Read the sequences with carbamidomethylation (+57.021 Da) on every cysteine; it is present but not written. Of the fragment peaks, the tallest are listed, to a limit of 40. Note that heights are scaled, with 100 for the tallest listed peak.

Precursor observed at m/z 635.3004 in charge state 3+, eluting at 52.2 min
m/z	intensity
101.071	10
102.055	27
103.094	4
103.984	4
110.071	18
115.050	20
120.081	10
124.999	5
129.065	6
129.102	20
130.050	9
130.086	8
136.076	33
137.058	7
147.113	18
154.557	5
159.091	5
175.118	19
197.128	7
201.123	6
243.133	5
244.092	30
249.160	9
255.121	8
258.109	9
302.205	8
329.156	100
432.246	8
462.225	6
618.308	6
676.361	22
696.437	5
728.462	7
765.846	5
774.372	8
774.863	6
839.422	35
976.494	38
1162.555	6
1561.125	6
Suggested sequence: GGEIGAEQWHYTIESAR
Estimated probability: 0.99
Modified residues: none; Elemental formula: C83H122N24O28; Calculated mass: 1902.8860 Da; Error: -3.5 ppm; Explained intensity: 53%; Bond coverage: 9 of 16; From protein: Uncharacterized protein (PHATRDRAFT_44393, B7FTY3); Residues: 358-374; Protein's organism: Phaeodactylum tricornutum; Measured neutral mass: 1902.879 Da
Explained peaks: 101.071 imm Q; 102.055 imm E; 110.071 imm H; 115.050 b2; 129.065 int. GA; 136.076 imm Y; 159.091 imm W; 175.118 y1; 243.133 int. EI; 244.092 b3; 258.109 int. EQ; 462.225 y4; 676.361 y6; 765.846 y13-NH3^2; 774.372 y13^2; 839.422 y7; 976.494 y8; 1162.555 y9

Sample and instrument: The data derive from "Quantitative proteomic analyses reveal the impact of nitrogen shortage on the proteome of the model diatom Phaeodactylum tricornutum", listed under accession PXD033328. organism=Phaeodactylum tricornutum. Sample conditions: strain: Pt1 CCMP2561; material: cells; time: 7 days. Proteolysis was carried out with trypsin. Fragment spectra were generated by HCD and measured on Q Exactive HF.